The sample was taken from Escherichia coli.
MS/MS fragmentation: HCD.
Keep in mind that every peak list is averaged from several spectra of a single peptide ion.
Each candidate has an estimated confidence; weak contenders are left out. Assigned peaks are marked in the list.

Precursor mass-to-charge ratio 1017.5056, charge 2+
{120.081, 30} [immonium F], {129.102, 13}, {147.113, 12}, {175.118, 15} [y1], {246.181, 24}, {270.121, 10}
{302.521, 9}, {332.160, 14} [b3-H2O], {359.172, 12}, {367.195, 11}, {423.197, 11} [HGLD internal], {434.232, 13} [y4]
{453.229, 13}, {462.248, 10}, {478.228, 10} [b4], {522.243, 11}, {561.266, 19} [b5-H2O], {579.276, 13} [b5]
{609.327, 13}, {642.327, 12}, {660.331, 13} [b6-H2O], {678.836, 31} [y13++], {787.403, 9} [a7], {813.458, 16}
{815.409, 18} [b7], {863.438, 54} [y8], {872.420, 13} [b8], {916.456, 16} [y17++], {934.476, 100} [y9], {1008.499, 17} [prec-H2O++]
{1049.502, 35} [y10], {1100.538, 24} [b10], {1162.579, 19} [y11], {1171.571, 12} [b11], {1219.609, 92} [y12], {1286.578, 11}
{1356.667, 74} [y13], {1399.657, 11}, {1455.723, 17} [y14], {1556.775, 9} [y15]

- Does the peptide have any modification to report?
  No, there is none to report.

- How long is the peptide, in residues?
  19 amino acid residues.

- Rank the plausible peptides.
  TTFQTVHGLDAPGQFSTAR (prob. 99%)

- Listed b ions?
  b4, b5, b7, b8, b10 and b11.

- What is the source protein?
  D-alanyl-D-alanine carboxypeptidase DacC (dacC, P08506), residues 167 to 185.

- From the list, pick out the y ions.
  y1, y4, y8, y9, y10, y11, y12, y13, y14, y15 and y17.

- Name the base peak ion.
  At m/z 934.476: y9, corresponding to the last 9 residues (APGQFSTAR), charge 1+.